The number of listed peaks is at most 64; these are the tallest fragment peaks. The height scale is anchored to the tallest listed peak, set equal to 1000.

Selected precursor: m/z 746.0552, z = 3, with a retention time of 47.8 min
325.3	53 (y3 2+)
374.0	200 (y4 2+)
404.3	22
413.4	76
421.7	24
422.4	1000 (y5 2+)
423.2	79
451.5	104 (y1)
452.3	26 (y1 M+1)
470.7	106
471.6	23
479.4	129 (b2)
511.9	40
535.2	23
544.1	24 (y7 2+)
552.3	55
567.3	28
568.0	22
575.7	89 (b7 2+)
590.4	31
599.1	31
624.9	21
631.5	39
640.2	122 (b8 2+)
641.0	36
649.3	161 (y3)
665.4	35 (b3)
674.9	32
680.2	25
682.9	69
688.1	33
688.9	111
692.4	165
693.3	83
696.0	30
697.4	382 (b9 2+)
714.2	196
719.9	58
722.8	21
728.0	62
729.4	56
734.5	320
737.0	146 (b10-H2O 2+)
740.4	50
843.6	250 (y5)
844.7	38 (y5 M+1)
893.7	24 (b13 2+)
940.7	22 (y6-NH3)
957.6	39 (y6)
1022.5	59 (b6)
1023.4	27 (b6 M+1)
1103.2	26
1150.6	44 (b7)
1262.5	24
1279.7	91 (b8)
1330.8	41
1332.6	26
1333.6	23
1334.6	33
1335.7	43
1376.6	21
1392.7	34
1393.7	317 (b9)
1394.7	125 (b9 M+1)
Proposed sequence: [TMTpro]-SSWDNQQENPPPTK[TMTpro] 0.99
Modified residues: a TMTpro tag on the N-terminus and a TMTpro tag on K14 | Elemental formula: C85[13C]14H152N22[15N]4O32 | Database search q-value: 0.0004 | Source protein: Transforming acidic coiled-coil-containing protein 2 (TACC2, O95359) | Position in protein: 2274-2287 | Species: Homo sapiens

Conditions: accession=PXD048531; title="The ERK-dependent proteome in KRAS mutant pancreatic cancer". Sample organism: Homo sapiens. The proteins had been digested by trypsin. The mass spectrometer used was Orbitrap Fusion Lumos, with CID as the fragmentation method. The fragment scans are low resolution (about ±0.5 m/z).